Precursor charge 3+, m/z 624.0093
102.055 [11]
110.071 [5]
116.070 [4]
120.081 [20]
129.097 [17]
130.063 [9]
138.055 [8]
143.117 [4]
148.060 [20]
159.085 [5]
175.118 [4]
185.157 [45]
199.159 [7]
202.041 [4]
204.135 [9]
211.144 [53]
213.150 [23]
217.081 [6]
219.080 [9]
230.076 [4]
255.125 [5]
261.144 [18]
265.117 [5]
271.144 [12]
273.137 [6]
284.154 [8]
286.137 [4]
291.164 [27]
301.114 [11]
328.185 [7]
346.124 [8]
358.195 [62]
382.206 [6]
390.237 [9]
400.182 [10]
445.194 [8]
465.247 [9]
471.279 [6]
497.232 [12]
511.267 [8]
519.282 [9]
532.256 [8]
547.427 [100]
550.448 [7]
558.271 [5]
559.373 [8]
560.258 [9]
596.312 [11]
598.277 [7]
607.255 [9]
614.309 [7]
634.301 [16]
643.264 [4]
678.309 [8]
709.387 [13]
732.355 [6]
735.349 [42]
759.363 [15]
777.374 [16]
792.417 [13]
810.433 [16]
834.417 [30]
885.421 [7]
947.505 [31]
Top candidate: LVDPLGNTILVTDEVSGK - firm, 99%
Modifications: none; Molecular formula: C82H140N20O29; Calculated mass: 1869.0095 Da; Mass error: -1.8 ppm; Matched intensity: 29%; Bond coverage: 11 of 17; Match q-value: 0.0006; Observed mass: 1869.006 Da; Residues the ladder does not order: L1-D3, P4-N7, G17-K18
Interpreted peaks:
  735.349 y7
  947.505 y9
  834.417 y8
  291.164 y3
  810.433 b8
  634.301 y6
  709.387 b7
  792.417 b8-H2O
  102.055 imm(E)
  465.247 y9-H2O 2+
  519.282 y5
  204.135 y2
  390.237 y4
  445.194 int. VTDE
  346.124 int. TDE
  328.185 b3
  382.206 int. PLGN

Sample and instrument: The protein sample was treated with trypsin for digestion.